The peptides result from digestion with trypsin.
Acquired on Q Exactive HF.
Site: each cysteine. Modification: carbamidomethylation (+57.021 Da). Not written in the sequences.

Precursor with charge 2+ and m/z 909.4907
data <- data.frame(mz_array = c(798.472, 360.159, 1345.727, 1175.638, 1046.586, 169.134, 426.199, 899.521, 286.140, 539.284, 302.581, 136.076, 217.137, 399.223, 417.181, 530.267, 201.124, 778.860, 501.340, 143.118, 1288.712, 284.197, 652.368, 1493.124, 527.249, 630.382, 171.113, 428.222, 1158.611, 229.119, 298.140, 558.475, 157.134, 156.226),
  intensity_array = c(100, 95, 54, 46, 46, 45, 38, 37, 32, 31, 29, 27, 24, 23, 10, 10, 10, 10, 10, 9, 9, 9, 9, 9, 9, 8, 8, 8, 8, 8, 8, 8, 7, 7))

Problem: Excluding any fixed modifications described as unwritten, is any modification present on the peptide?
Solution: No modifications to list.

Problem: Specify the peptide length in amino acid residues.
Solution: A total of 16 residues.

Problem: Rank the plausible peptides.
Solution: LMDLGLEFTPAEQIIK (prob. 99%)

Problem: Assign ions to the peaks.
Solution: y7 798.47 | b3 360.16 | y12 1345.73 | y10 1175.64 | y9 1046.59 | internal PAEQ 426.20 | y8 899.52 | internal DLG 286.14 | internal PAEQI 539.28 | a2 217.14 | internal DLGL 399.22 | internal MDLG 417.18 | b5 530.27 | internal DL-28 201.12 | y4 501.34 | internal LG-28 143.12 | y11 1288.71 | internal LGL 284.20 | internal PAEQII 652.37 | y5 630.38 | internal LG 171.11 | y10-17 1158.61 | internal DL 229.12 | internal PAE 298.14

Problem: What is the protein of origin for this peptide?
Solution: Dihydroflavonol-4-reductase (KK1_020433, A0A151UA93), residues 292 to 307.

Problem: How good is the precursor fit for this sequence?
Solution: The calculated m/z is 909.4895, so the error is +1.3 ppm.

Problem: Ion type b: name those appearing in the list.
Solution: b3 and b5.

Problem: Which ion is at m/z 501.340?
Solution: m/z: 501.340 | Ion: y4 | Description: the last 4 residues (QIIK), charge 1+